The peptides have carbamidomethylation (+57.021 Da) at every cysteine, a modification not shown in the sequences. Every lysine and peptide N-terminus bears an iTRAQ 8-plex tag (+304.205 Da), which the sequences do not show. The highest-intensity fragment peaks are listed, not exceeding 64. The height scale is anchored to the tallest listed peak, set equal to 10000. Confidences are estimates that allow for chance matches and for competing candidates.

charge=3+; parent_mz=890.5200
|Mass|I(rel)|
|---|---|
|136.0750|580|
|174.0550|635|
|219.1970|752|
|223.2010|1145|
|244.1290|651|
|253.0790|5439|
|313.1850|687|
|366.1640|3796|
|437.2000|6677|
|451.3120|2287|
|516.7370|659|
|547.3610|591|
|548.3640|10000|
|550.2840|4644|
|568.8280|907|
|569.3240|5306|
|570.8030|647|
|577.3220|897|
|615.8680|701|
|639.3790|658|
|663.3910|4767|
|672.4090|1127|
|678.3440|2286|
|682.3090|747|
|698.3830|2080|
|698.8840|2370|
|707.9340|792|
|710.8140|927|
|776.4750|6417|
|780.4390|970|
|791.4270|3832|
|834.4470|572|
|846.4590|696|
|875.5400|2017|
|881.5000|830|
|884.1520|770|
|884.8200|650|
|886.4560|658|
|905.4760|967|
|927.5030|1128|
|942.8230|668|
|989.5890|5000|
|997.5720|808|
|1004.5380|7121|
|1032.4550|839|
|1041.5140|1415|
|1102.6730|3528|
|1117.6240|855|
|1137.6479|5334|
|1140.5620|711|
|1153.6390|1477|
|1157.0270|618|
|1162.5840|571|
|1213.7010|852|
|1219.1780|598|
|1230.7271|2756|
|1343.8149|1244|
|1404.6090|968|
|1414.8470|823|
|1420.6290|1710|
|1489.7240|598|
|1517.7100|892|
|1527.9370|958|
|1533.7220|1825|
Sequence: EEM(+15.99)KLALQLNVIDPK, 99%
Modified residues: oxidation on M3 | Theoretical neutral mass: 2668.5602 Da | Error: -8.2 ppm | Protein: Mg-protoporphyrin IX chelatase (chlI, A0A6B9XTZ5) | Species: Phaeodactylum tricornutum | Residues the ladder does not order: E1-K4
Fragment matches: 451.3120 = y(1)+ | 548.3640 = y(2)+ | 663.3910 = y(3)+ | 776.4750 = y(4)+ | 875.5400 = y(5)+ | 989.5890 = y(6)+ | 1102.6730 = y(7)+ | 1230.7271 = y(8)+ | 615.8680 = y(8)++ | 1343.8149 = y(9)+ | 672.4090 = y(9)++ | 1414.8470 = y(10)+ | 707.9340 = y(10)++ | 1527.9370 = y(11)+ | 1213.7010 = y(8)-NH3+ | 313.1850 = int(ALQ)

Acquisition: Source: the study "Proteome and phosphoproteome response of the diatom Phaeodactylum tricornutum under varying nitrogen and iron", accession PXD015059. In terms of species, the sample is from Phaeodactylum tricornutum. Conditions of this sample: material: cells. Proteins were cut into peptides with trypsin. Mass spectrometer: LTQ Orbitrap Velos.